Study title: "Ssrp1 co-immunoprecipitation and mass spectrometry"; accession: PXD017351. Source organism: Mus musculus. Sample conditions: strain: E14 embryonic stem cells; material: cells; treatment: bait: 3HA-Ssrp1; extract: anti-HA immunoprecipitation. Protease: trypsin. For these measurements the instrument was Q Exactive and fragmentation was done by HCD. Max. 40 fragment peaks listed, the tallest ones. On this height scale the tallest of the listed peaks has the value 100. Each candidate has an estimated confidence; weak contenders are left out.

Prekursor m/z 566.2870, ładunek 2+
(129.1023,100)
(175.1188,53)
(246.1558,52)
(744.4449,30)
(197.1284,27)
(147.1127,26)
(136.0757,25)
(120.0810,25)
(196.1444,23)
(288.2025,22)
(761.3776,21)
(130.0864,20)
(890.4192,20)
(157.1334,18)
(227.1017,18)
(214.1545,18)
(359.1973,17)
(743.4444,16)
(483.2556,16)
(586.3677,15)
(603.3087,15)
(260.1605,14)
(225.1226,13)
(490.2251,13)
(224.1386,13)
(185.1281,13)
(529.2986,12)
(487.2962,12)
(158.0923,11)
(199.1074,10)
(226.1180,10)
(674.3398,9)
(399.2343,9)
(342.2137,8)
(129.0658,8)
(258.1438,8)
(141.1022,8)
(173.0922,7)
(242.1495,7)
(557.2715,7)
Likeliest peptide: QLESAIEDAR (99%)
Formula: C46H78N14O19
Monoisotopic mass: 1130.5568 Da
Precursor error: +2.4 ppm
Protein: Outer dense fiber protein 2 (Odf2, A3KGV1)
Residues: 714-723
Species: Mus musculus
Neutral mass: 1130.559 Da
Fragment ions:
- 175.1188: y1
- 246.1558: y2
- 490.2251: y4
- 603.3087: y5
- 674.3398: y6
- 761.3776: y7
- 890.4192: y8
- 242.1495: b2
- 158.0923: y1-NH3
- 224.1386: b2-H2O
- 225.1226: b2-NH3
- 214.1545: a2